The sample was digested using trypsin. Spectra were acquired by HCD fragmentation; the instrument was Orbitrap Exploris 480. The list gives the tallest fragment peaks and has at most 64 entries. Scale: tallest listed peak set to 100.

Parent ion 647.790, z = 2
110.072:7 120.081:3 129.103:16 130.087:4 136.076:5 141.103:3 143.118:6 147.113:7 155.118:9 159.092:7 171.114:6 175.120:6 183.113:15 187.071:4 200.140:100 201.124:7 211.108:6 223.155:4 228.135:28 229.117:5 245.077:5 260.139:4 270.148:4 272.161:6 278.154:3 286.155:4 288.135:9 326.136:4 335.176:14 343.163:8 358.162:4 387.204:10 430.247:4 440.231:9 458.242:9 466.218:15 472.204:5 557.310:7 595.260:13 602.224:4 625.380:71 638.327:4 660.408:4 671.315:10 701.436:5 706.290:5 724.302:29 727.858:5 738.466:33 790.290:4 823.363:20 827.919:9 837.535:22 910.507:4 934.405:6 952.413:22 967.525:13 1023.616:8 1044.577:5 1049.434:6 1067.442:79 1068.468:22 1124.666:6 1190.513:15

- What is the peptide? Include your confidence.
  NLDEVEEMGMK
Conf.: 0.99

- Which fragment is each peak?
  147.113 y1+ +K
278.154 y2+ +M
335.176 y3+ +G
466.218 y4+ +M
595.260 y5+ +E
724.302 y6+ +E
952.413 y8+ +EV
1067.442 y9+ +D
228.135 b2+ +NL
343.163 b3+ +D
472.204 b4+ +E
129.103 y1-H2O+
130.087 y1-NH3+
706.290 y6-H2O+
934.405 y8-H2O+
1049.434 y9-H2O+
211.108 b2-NH3+
326.136 b3-NH3+
200.140 a2+
201.124 LD-CO internal
229.117 LD internal
245.077 DE internal
358.162 LDE internal

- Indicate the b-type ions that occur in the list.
  b2, b3 and b4.

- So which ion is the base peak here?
  You are looking at a2+ at m/z 200.140, which corresponds to the first 2 residues (NL), charge 1+, minus CO.